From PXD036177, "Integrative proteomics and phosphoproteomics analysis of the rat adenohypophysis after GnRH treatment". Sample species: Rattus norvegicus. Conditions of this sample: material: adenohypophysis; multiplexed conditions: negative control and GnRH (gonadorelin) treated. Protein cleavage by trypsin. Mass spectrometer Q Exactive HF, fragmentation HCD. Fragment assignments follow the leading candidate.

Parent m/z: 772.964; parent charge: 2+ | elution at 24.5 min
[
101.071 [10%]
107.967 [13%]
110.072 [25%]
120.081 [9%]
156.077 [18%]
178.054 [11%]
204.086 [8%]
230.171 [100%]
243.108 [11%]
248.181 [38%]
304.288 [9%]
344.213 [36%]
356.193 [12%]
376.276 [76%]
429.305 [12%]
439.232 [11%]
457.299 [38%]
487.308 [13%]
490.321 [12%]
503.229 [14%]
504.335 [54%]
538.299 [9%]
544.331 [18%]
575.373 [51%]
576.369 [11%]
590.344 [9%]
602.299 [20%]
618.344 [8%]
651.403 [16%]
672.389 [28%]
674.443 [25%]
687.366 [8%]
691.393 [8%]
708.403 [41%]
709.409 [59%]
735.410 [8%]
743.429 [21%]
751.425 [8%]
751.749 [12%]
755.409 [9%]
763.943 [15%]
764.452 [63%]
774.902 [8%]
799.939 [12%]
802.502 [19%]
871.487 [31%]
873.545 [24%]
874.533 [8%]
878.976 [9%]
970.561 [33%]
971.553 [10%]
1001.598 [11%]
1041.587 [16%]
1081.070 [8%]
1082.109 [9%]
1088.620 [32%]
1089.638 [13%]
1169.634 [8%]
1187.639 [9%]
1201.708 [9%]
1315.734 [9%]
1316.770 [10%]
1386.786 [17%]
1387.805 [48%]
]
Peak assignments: 376.276 (y1) | 504.335 (y2) | 575.373 (y3) | 674.443 (y4) | 802.502 (y5) | 873.545 (y6) | 1001.598 (y7) | 1088.620 (y8) | 1201.708 (y9) | 344.213 (b1) | 457.299 (b2) | 544.331 (b3) | 672.389 (b4) | 743.429 (b5) | 871.487 (b6) | 970.561 (b7) | 1041.587 (b8) | 1169.634 (b9) | 487.308 (y2-NH3) | 429.305 (a2) | 764.452 (precursor-NH3++) | 101.071 (imm(Q)) | 230.171 (cleaved tag)
Proposed peptides:
1. (tmt)-NLSQAQVAQK(tmt), almost certain, 99%
Modifications: a TMT 6/10/11-plex tag on the N-terminus and a TMT 6/10/11-plex tag on K10; Calculated monoisotopic mass: 1543.9088 Da; Matched intensity: 55%; Bonds covered: 9 of 9; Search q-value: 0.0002